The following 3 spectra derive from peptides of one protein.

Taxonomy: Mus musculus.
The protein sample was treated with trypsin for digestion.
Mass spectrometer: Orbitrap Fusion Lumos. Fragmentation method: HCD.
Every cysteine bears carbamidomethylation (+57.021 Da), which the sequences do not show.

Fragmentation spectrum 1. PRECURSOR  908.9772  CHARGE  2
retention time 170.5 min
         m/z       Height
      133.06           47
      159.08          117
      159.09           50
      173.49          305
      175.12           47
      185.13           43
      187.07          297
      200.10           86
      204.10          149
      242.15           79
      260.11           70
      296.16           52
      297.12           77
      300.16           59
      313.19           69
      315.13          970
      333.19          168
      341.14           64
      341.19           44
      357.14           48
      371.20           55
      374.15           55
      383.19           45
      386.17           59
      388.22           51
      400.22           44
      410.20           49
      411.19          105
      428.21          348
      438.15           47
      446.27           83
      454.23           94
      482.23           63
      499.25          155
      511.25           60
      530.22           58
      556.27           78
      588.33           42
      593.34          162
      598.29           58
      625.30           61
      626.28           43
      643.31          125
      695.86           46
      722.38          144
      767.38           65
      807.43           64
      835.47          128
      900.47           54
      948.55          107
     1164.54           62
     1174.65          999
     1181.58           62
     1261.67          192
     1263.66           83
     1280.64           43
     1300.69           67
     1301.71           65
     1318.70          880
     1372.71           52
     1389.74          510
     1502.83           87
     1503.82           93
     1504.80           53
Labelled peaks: y1 +R 175.12, y3 +GT 333.19, y4 +L 446.27, y5 +F 593.34, y6 +E 722.38, y7 +L 835.47, y8 +L 948.55, y10 +PE 1174.65, y11 +S 1261.67, y12 +G 1318.70, y13 +A 1389.74, y14 +L 1502.83, b2 +DA 187.07, b3 +Q 315.13, b4 +L 428.21, b5 +A 499.25, b6 +G 556.27, b7 +S 643.31, y12-18 1300.69, y13-17 1372.71, y15-17^2 807.43, b3-18 297.12, b4-18 410.20, b4-17 411.19, b5-17 482.23, b7-18 625.30, b7-17 626.28, a2 159.08, a4 400.22, int. LA 185.13, int. AQ 200.10, int. QL 242.15, int. AQL 313.19, y14+i 1503.82
Rank 1: DAQLAGSPELLEFLGTR (near certain, 99%)

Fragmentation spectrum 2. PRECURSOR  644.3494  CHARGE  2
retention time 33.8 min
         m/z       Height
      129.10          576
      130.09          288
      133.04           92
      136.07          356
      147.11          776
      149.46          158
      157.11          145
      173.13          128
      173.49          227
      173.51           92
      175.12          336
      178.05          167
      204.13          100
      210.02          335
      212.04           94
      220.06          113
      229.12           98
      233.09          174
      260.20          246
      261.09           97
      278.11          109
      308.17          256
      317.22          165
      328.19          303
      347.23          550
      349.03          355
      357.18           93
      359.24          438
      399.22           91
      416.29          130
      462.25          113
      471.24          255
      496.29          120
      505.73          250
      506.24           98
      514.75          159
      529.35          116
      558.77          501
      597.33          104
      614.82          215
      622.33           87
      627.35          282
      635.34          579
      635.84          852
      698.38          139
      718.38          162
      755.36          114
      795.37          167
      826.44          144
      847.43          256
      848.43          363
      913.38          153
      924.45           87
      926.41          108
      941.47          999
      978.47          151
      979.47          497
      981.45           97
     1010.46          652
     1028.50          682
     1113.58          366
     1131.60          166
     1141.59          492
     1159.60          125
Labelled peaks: y1 +K 147.11, y2 +L 260.20, y3 +S 347.23, y4 +D 462.25, y10 1131.60, b4 496.29, b5 +T 597.33, b6 +T 698.38, b7 +Q 826.44, b8 +D 941.47, b8^2 471.24, b9 +S 1028.50, b9^2 514.75, b10 +L 1141.59, y1-18 129.10, y1-17 130.09, y10-18 1113.58, b8-17 924.45, b9-17^2 506.24, prec-18^2 635.34, prec-17^2 635.84
Rank 1: RPLETTQDSLK (near certain, 99%)
Likely interfering peptide: VAHMESSLGQAR, charge 2, m/z 643.32; its peaks: y1 175.12, b3 308.17, y7 718.38, y8 847.43, y9 978.47

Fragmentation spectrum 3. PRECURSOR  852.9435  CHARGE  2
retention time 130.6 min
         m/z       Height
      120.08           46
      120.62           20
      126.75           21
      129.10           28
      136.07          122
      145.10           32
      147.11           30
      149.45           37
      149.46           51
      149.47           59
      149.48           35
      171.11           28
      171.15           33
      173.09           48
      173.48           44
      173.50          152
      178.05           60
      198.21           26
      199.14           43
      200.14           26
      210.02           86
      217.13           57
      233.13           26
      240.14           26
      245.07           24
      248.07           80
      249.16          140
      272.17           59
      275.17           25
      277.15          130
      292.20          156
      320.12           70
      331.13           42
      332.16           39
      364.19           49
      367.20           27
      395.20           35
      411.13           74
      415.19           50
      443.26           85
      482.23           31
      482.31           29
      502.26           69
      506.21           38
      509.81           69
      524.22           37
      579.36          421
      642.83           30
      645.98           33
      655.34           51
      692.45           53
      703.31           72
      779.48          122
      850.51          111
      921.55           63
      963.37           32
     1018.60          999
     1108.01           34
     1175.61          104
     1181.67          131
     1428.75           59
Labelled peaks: y2 +PR 272.17, y4 +PL 482.31, y5 +P 579.36, y6 +L 692.45, y7 +S 779.48, y8 +A 850.51, y9 +A 921.55, y10 +P 1018.60, y10^2 509.81, y11 +Y 1181.67, b2 +LY 277.15, b3 +S 364.19, b4 +C 524.22, b4-18 506.21, a2 249.16, int. PAA 240.14, int. SC 248.07, int. YPA 332.16, int. YSC 411.13, immonium Y 136.07
Rank 1: LYSCYPAASLPPLPR (near certain, 99%)

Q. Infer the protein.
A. HCLS1-binding protein 3 (Hs1bp3, Q3TC93).

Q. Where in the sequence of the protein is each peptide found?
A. LYSCYPAASLPPLPR (81-95), DAQLAGSPELLEFLGTR (122-138), RPLETTQDSLK (258-268).

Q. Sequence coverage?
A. Sequence coverage: 43/395 residues, 11%.